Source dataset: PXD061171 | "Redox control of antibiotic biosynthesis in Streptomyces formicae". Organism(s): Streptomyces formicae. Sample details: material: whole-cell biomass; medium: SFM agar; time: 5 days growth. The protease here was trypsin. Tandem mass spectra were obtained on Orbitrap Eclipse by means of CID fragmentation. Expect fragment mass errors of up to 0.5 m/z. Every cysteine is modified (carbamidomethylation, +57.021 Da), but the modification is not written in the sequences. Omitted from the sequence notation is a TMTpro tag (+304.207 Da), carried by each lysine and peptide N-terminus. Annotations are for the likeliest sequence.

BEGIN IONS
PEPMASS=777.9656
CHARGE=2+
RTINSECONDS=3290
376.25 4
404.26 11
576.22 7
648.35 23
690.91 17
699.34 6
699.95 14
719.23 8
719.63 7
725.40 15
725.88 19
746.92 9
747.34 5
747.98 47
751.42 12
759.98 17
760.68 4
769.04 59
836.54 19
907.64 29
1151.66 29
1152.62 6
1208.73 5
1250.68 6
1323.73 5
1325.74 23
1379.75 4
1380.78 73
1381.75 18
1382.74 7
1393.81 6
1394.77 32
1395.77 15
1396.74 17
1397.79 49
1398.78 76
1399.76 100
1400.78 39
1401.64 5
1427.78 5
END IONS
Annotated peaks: 376.25 (a(1)); 404.26 (b(1)); 576.22 (y(8) 2+); 648.35 (y(6)); 690.91 (b(8) 2+); 719.23 (y(7)); 769.04 (precursor-H2O 2+); 836.54 (b(2)); 907.64 (b(3)); 1151.66 (y(8)); 1152.62 (y(8) isotope); 1208.73 (b(6)); 1380.78 (b(8)); 1381.75 (b(8) isotope)
Candidate: VKAPGFGDR 0.99
PTMs: only the fixed ones; Molecular formula: C58[13C]14H117N15[15N]4O18; Calculated mass: 1553.9175 Da; Error: -0.6 ppm; Explained intensity: 36%; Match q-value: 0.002; Measured neutral mass: 1553.917 Da; Peptide ends: one end was not made by the enzyme; Order taken from the database: P4-F6, G7-D8